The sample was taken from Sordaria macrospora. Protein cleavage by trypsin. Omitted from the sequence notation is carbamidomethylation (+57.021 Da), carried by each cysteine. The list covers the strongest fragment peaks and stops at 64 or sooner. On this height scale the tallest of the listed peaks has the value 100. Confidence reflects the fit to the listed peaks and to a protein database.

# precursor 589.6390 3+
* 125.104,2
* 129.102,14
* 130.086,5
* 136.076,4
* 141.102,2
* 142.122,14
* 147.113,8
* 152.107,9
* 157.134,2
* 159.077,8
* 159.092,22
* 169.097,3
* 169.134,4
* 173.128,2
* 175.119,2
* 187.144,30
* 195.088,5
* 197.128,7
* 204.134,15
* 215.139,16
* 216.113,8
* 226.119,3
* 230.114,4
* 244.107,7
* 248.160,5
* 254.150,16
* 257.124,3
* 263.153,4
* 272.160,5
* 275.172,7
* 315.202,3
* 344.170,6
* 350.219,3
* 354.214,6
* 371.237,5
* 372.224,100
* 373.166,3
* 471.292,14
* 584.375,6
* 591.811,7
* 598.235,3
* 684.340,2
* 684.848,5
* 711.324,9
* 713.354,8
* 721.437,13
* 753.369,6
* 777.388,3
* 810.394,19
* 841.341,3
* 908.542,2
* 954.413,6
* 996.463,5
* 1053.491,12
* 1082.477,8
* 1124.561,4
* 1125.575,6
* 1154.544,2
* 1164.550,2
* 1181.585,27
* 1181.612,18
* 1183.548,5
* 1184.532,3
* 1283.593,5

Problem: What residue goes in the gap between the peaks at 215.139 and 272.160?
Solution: The gap amounts to 57.021; the matching residue is glycine (G) at residue mass 57.021.

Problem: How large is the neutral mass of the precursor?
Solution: 1765.895 Da, i.e. (m/z − 1.00728) × 3.

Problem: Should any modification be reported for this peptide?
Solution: No.

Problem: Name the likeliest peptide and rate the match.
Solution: LTGAGWGGCSVHLVPAGK
Confidence in the match: secure

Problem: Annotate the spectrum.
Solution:
y1-H2O	129.102
y1-NH3	130.086
int(PA-CO)	141.102
y1	147.113
int(TG)	159.077
imm(W)	159.092
int(PA)	169.097
a2	187.144
b2-H2O	197.128
y2	204.134
b2	215.139
int(GW-CO)	216.113
int(PAG)	226.119
int(TGA)	230.114
int(GW)	244.107
b3-H2O	254.150
b3	272.160
y3	275.172
int(VHL)	350.219
y4-H2O	354.214
y4	372.224
y5	471.292
y6	584.375
y7	721.437
y12	1181.612

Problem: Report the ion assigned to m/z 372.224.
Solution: What appears at m/z 372.224 is y4, namely the last 4 residues (PAGK), charge 1+.